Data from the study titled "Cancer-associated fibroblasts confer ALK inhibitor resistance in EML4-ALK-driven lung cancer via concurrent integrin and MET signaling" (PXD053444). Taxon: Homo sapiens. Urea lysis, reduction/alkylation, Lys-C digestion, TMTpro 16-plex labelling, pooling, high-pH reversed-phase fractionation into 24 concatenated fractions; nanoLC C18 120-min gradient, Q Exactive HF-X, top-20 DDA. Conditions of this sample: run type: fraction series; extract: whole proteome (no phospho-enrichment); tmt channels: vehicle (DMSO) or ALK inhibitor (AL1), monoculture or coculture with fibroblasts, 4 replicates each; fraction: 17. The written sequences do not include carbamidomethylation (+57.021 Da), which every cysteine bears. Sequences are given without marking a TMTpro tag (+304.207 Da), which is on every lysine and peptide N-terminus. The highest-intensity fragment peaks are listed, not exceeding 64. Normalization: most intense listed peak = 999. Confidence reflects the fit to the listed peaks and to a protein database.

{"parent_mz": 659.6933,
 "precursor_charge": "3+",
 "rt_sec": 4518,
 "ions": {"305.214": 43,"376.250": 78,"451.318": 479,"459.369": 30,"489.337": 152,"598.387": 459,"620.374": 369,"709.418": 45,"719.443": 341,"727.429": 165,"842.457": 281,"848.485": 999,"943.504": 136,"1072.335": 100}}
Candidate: ALMVEWTDEFK, 99%
PTMs: only the fixed ones
Elemental formula: C79[13C]14H143N15[15N]4O25S
Matched intensity: 96%
Source protein: Signal transducing adapter molecule 1 (STAM, Q92783)
Location: 110-120
Species: Homo sapiens
Interpreted peaks: 305.214: whole tag, 376.250: b1, 451.318: y1, 489.337: b2, 598.387: y2, 620.374: b3, 709.418: y3-H2O, 719.443: b4, 727.429: y3, 842.457: y4, 848.485: b5, 943.504: y5